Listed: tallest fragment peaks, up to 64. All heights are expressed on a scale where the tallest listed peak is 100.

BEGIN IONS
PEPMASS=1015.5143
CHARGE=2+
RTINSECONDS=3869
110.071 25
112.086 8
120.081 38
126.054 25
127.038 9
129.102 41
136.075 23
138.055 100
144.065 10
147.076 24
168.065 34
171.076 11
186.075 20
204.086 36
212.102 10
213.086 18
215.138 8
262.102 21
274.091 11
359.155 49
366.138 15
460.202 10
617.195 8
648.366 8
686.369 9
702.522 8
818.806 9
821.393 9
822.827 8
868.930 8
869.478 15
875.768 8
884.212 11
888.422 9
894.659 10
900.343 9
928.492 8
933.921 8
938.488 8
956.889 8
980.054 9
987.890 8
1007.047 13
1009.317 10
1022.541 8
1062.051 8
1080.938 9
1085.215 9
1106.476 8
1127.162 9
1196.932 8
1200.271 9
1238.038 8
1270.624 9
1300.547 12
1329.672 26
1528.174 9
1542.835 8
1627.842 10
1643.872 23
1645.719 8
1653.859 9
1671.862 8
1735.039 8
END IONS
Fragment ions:
147.076 y1
262.102 y2
359.155 y3
460.202 y4
869.478 b8
1329.672 b12
1671.862 b15
1653.859 b15-H2O
1643.872 a15
112.086 immonium R-NH3
120.081 immonium F
Likeliest peptide: AVSNEIVRFPTDQLTPDQ, fairly high, 90%
PTMs: none
Elemental formula: C88H140N24O31
Calculated mass: 2029.0116 Da
Mass error: +1.2 ppm
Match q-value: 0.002
Order not fixed by the main ion series: A1-R8, F9-D12, Q13-L14

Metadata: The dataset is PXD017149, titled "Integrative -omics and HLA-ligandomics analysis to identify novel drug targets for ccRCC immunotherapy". The sample analysed here came from Homo sapiens. Sample details: material: tumor tissue; clinical group: clear cell renal cell carcinoma; extract: HLA class II peptides (Tü39 and L243 immunoprecipitation). The peptides went into the measurement without being digested by a protease. Spectra were acquired by HCD fragmentation; the instrument was LTQ Orbitrap.